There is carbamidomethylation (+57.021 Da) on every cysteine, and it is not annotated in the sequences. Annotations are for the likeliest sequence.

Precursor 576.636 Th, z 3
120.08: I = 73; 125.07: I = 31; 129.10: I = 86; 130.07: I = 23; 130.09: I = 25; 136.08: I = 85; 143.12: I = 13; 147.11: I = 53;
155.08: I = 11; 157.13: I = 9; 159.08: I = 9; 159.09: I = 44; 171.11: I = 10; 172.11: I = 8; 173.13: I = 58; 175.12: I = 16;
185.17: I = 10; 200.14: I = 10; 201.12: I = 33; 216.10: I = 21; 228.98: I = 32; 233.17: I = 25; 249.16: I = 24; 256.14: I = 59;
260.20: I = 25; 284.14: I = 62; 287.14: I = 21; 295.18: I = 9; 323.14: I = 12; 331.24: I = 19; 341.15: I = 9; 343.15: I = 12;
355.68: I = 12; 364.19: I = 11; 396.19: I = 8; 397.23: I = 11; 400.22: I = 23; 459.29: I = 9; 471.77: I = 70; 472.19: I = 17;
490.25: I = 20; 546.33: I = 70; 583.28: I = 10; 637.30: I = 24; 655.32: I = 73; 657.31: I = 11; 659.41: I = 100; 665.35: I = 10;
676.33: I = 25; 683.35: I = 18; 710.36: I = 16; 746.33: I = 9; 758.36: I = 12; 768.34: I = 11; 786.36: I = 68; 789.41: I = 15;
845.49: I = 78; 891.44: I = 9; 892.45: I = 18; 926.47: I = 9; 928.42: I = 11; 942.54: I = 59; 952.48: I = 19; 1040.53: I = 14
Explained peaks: 129.10 = y1-H2O, 130.09 = y1-NH3, 147.11 = y1, 155.08 = internal-GP, 159.09 = Imm-W, 173.13 = internal-LS-CO, 201.12 = internal-LS, 216.10 = internal-SQ, 256.14 = internal-PW-CO, 260.20 = y2, 284.14 = internal-PW, 287.14 = internal-SQA, 331.24 = y3, 341.15 = internal-EGPG, 343.15 = internal-GPGM, 397.23 = internal-PWL, 400.22 = internal-LSQA, 459.29 = y4, 471.77 = y8^2+, 546.33 = y5, 583.28 = b10-NH3^2+, 655.32 = b6, 659.41 = y6, 683.35 = internal-PWLSQA, 758.36 = a7, 768.34 = b7-H2O, 786.36 = b7, 845.49 = y7, 942.54 = y8
Best hit: KWEGPGMPWLSQALK
Certainty: confident
Modified residues: none; Measured neutral mass: 1726.886 Da; Order taken from the database: K1-G6

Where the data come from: Recorded for this sample: organism: Metallosphaera javensis; material: whole cells; treatment: none (host monoculture). Cleavage enzyme: trypsin. The fragmentation method was HCD, and the measurements were made on Orbitrap Exploris 480.